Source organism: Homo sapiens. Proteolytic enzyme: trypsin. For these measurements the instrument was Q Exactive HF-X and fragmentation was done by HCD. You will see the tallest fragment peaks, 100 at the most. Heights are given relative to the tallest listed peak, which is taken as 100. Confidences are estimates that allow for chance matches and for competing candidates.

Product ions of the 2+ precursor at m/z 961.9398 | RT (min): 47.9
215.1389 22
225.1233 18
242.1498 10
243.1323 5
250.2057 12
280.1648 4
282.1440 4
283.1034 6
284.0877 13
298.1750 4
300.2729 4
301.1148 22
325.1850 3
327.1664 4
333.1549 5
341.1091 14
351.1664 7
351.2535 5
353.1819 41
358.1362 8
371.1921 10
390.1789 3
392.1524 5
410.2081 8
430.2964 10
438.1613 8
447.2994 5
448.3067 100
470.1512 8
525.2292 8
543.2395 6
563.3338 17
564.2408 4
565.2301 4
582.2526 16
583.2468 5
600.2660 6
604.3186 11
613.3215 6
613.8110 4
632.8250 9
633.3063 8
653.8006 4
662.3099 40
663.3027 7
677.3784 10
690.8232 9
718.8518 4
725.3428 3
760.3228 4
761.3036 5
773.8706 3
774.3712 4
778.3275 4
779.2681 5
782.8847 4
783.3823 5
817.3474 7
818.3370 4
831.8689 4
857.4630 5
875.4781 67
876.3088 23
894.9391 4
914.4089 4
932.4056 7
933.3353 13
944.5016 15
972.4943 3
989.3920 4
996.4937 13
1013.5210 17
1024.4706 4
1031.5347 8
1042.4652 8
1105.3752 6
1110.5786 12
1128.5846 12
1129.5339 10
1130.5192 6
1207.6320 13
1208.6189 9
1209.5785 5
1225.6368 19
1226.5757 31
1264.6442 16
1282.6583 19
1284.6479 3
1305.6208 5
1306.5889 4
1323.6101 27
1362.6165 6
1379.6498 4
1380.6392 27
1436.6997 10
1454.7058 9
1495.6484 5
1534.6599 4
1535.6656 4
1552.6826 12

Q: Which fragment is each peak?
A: y2 250.21 | y3 351.25 | y4 448.31 | y5 563.33 | y6 677.38 | y8 875.48 | y9 1042.47 | y11 1226.58 | y12 1323.61 | y12 2+ 662.31 | y13 1380.64 | y13 2+ 690.82 | y14 1495.65 | y15 1552.68 | b2 243.13 | b3 371.19 | b5 543.24 | b6 600.27 | y4-H2O 430.30 | y8-H2O 857.46 | y9-H3PO4 944.50 | y9-H2O 1024.47 | y10-H3PO4 1031.53 | y11-H3PO4 1128.58 | y12-H3PO4 1225.64 | y12-H2O 1305.62 | y12-NH3 1306.59 | y12-H3PO4 2+ 613.32 | y12-NH3 2+ 653.80 | y13-H3PO4 1282.66 | y13-H2O 1362.62 | y15-H3PO4 1454.71 | y15-H2O 1534.66 | y15-NH3 1535.67 | y16-H2O 2+ 831.87 | b2-H2O 225.12 | b3-H2O 353.18 | b4-H2O 410.21 | b5-H2O 525.23 | b6-H2O 582.25 | a2 215.14 | int. LQ 242.15 | int. PTV-H2O 280.16 | int. PPS 282.14 | int. PTV 298.18 | int. QGD 301.11 | int. QGDG 358.14

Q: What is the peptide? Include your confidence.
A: ELQGDGPPSS[Phospho]PTNDPTVK[Label:2H(4)], probability 99%

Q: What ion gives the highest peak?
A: mz=448.3067; ion=y4; description=the last 4 residues (PTVK), charge 1+

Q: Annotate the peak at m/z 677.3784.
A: m/z 677.3784 is identified as y6, representing the last 6 residues (NDPTVK), charge 1+.